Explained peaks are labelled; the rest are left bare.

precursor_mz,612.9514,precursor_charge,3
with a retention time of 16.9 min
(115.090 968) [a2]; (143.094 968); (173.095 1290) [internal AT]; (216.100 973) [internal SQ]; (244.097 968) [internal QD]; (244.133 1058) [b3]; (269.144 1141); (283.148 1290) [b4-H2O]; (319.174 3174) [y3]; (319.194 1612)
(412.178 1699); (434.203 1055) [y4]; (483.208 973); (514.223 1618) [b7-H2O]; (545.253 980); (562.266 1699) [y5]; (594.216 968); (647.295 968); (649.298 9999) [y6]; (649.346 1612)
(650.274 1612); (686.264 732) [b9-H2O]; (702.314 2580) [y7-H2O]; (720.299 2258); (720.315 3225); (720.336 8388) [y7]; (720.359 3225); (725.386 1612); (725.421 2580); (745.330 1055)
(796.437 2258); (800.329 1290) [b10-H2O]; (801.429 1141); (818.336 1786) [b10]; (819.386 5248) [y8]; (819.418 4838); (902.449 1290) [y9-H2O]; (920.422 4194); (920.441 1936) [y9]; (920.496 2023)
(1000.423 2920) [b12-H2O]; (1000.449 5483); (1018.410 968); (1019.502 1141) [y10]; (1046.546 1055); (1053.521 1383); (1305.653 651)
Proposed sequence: AATGGSSDGNVTVASQDGSR
Confidence: 0.99
Mods: none
Elemental formula: C70H117N25O33
Intensity explained: 50%
Bond coverage: 9 of 19
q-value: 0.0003

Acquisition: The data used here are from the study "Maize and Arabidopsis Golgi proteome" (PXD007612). The study covers Arabidopsis thaliana and Zea mays. The study compares the proteomes of ER and Golgi membranes isolated by flotation centrifugation from etiolated maize coleoptiles and young Arabidopsis leaves, focusing on cell wall synthesis enzymes. Maize Golgi membranes were further separated by free-flow electrophoresis into fractions to examine how the proteins are distributed across them. Proteins were subjected to digestion with trypsin. The instrument in this experiment was TripleTOF 5600.